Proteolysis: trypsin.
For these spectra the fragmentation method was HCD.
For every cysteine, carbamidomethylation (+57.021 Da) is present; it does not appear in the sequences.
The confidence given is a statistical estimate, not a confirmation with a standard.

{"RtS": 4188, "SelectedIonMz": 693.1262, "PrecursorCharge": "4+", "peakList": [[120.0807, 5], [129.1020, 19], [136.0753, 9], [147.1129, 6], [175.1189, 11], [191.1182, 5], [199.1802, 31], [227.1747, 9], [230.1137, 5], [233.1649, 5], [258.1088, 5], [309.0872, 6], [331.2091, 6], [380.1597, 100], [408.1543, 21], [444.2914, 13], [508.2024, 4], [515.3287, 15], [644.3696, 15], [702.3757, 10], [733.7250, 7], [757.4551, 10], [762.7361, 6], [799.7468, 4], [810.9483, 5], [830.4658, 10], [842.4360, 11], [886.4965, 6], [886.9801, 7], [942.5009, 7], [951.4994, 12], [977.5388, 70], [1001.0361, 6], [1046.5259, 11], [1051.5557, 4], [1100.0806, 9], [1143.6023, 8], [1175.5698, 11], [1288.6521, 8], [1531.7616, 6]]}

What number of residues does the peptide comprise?
Length: 24 residues.

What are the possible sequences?
LIQESPTVELKDKLECELEALVGR
ID confidence: secure, 99%

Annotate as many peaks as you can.
175.1189 (y1), 199.1802 (a2), 227.1747 (b2), 230.1137 (QE-CO internal), 258.1088 (QE internal), 331.2091 (y3), 444.2914 (y4), 515.3287 (y5), 644.3696 (y6), 733.7250 (y19³⁺), 757.4551 (y7), 762.7361 (y20³⁺), 886.4965 (y8), 886.9801 (y15²⁺), 951.4994 (y16²⁺), 1001.0361 (y17²⁺), 1046.5259 (y9), 1051.5557 (y18²⁺), 1100.0806 (y19²⁺), 1143.6023 (y20²⁺), 1175.5698 (y10), 1288.6521 (y11), 1531.7616 (y13)

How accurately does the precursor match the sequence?
The theoretical value, m/z 693.1230, yields a relative error of +4.6 ppm.

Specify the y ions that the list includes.
y1, y3, y4, y5, y6, y7, y8, y9, y10, y11, y13, y15, y16, y17, y18, y19 and y20.

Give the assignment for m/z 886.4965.
Ion: y8. m/z: 886.4965. Corresponds to the last 8 residues (ELEALVGR), charge 1+.

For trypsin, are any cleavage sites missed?
The chain stayed uncut after K11 and K13, which makes 2.